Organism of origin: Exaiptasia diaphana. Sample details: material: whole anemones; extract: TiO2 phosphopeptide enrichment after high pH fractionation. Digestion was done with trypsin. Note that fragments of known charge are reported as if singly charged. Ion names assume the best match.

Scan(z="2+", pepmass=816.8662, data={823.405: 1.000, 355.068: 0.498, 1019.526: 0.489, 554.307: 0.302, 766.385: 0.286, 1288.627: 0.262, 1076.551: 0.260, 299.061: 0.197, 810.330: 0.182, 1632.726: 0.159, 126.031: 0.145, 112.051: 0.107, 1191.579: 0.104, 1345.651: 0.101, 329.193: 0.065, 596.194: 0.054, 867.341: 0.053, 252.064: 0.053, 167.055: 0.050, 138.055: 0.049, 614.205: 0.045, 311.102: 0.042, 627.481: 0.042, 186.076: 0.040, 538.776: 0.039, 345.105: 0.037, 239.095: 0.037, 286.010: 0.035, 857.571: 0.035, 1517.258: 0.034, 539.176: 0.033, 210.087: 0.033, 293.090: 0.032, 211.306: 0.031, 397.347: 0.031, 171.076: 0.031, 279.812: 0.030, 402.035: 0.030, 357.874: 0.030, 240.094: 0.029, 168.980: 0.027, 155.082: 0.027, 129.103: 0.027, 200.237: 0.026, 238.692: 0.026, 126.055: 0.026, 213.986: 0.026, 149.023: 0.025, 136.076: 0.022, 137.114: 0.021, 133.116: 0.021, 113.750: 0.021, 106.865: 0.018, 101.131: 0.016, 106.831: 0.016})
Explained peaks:
mz,ion
329.193,y3 +GPR
554.307,y6 +GPA
766.385,y8 +PD
823.405,y9 +G
1019.526,y11 +PV
1076.551,y12 +G
538.776,y12 2+
1191.579,y13 +D
1288.627,y14 +P
1345.651,y15 +G
345.105,b4
614.205,b7 +PDG
810.330,b9 +PV
867.341,b10 +G
539.176,b6-H2O
596.194,b7-H2O
1632.726,parent
155.082,internal GP
Potential peptides:
#1 GDDGPDGPVGPDGPAGPR: 0.99
PTMs: none
Elemental formula: C67H101N21O27
Calculated monoisotopic mass: 1631.7176 Da
Cleavages seen: 9 of 17
Source protein: Fibrillar collagen NC1 domain-containing protein (A0A913XM70)
Organism: Exaiptasia diaphana
Neutral mass: 1631.718 Da